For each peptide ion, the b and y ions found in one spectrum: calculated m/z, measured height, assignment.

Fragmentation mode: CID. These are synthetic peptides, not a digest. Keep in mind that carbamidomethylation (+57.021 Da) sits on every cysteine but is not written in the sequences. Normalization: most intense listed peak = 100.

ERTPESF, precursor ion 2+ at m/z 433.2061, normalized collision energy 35
- 166.09 = 72 (y1)
- 253.12 = 100 (y2)
- 286.15 = 7 (b2)
- 350.67 = 5 (b6(2+))
- 368.68 = 7 (y6(2+))
- 387.20 = 21 (b3)
- 479.21 = 14 (y4)
- 580.26 = 9 (y5)
- 613.29 = 53 (b5)
- 700.33 = 53 (b6)

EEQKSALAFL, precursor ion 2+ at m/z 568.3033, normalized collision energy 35
- 259.09 = 2 (b2)
- 279.17 = 66 (y2)
- 350.21 = 21 (y3)
- 387.15 = 2 (b3)
- 429.22 = 7 (b8(2+))
- 439.26 = 4 (y8(2+))
- 463.29 = 13 (y4)
- 502.76 = 100 (b9(2+))
- 503.78 = 2 (y9(2+))
- 515.25 = 3 (b4)
- 534.33 = 3 (y5)
- 621.36 = 4 (y6)
- 673.32 = 5 (b6)
- 749.46 = 9 (y7)
- 786.40 = 16 (b7)
- 857.44 = 39 (b8)
- 877.51 = 8 (y8)
- 1004.50 = 8 (b9)

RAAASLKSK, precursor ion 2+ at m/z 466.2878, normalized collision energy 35
- 147.11 = 4 (y1)
- 234.14 = 18 (y2)
- 349.72 = 2 (b7(2+))
- 362.24 = 3 (y3)
- 370.22 = 2 (b4)
- 388.24 = 2 (y8(2+))
- 393.24 = 26 (b8(2+))
- 457.25 = 100 (b5)
- 475.32 = 1 (y4)
- 562.36 = 1 (y5)
- 570.34 = 22 (b6)
- 633.39 = 1 (y6)
- 698.43 = 63 (b7)
- 704.43 = 2 (y7)
- 775.47 = 2 (y8)
- 785.46 = 12 (b8)

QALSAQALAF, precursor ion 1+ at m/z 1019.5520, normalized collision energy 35
- 400.22 = 2 (b4)
- 471.26 = 4 (b5)
- 549.30 = 5 (y5)
- 599.31 = 8 (b6)
- 620.34 = 2 (y6)
- 670.35 = 17 (b7)
- 707.37 = 3 (y7)
- 783.44 = 45 (b8)
- 820.46 = 10 (y8)
- 854.47 = 100 (b9)
- 891.49 = 4 (y9)

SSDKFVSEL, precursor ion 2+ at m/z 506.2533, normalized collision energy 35
- 175.07 = 5 (b2)
- 261.14 = 8 (y2)
- 290.10 = 3 (b3)
- 348.18 = 50 (y3)
- 376.18 = 2 (b7(2+))
- 418.19 = 20 (b4)
- 419.22 = 3 (y7(2+))
- 440.71 = 43 (b8(2+))
- 447.24 = 9 (y4)
- 462.74 = 12 (y8(2+))
- 565.26 = 10 (b5)
- 594.31 = 10 (y5)
- 664.33 = 100 (b6)
- 722.41 = 7 (y6)
- 751.36 = 31 (b7)
- 837.44 = 25 (y7)
- 880.40 = 98 (b8)

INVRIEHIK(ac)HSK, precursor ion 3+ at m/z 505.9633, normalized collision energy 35
- 147.11 = 1 (y1)
- 228.13 = 10 (b2)
- 234.14 = 13 (y2)
- 242.16 = 2 (b4(2+))
- 298.70 = 1 (b5(2+))
- 327.70 = 20 (y5(2+))
- 363.22 = 2 (b6(2+))
- 371.20 = 10 (y3)
- 396.23 = 25 (y6(2+))
- 431.75 = 100 (b7(2+))
- 483.30 = 7 (b4)
- 488.29 = 44 (b8(2+))
- 517.29 = 4 (y8(2+))
- 541.31 = 49 (y4)
- 573.34 = 27 (b9(2+))
- 595.34 = 13 (y9(2+))
- 596.39 = 6 (b5)
- 641.87 = 51 (b10(2+))
- 644.88 = 43 (y10(2+))
- 654.39 = 50 (y5)
- 685.39 = 84 (b11(2+))
- 701.90 = 67 (y11(2+))
- 725.43 = 41 (b6)
- 791.45 = 7 (y6)
- 862.49 = 34 (b7)
- 975.57 = 10 (b8)
- 1033.58 = 1 (y8)
- 1145.68 = 15 (b9)

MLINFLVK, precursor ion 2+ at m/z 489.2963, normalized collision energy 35
- 147.11 = 1 (y1)
- 245.13 = 27 (b2)
- 246.18 = 5 (y2)
- 358.22 = 5 (b3)
- 359.27 = 3 (y3)
- 423.78 = 3 (y7(2+))
- 472.26 = 3 (b4)
- 506.33 = 4 (y4)
- 619.33 = 2 (b5)
- 620.38 = 22 (y5)
- 732.41 = 3 (b6)
- 733.46 = 100 (y6)
- 831.48 = 4 (b7)
- 846.54 = 18 (y7)

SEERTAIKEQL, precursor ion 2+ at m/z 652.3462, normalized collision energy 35
- 217.08 = 2 (b2)
- 260.16 = 3 (y2)
- 337.66 = 1 (b6(2+))
- 351.21 = 10 (y6(2+))
- 389.20 = 3 (y3)
- 458.25 = 2 (b8(2+))
- 479.79 = 11 (y8(2+))
- 502.23 = 11 (b4)
- 517.30 = 26 (y4)
- 522.77 = 15 (b9(2+))
- 544.31 = 62 (y9(2+))
- 586.80 = 100 (b10(2+))
- 603.27 = 9 (b5)
- 608.83 = 6 (y10(2+))
- 630.38 = 19 (y5)
- 674.31 = 13 (b6)
- 787.39 = 60 (b7)
- 802.47 = 5 (y7)
- 915.49 = 40 (b8)
- 958.57 = 2 (y8)
- 1044.53 = 22 (b9)
- 1087.61 = 1 (y9)
- 1172.59 = 2 (b10)

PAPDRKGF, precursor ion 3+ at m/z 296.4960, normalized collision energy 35
- 166.09 = 3 (y1)
- 169.10 = 21 (b2)
- 223.11 = 2 (y2)
- 254.16 = 80 (y4(2+))
- 351.20 = 4 (y3)
- 360.20 = 100 (y6(2+))
- 361.70 = 4 (b7(2+))
- 381.18 = 15 (b4)
- 395.71 = 47 (y7(2+))
- 507.30 = 2 (y4)

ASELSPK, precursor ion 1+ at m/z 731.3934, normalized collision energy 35
- 244.17 = 100 (y2)
- 288.12 = 5 (b3)
- 331.20 = 60 (y3)
- 401.20 = 13 (b4)
- 444.28 = 56 (y4)
- 488.24 = 32 (b5)
- 573.32 = 16 (y5)
- 585.29 = 8 (b6)
- 660.36 = 6 (y6)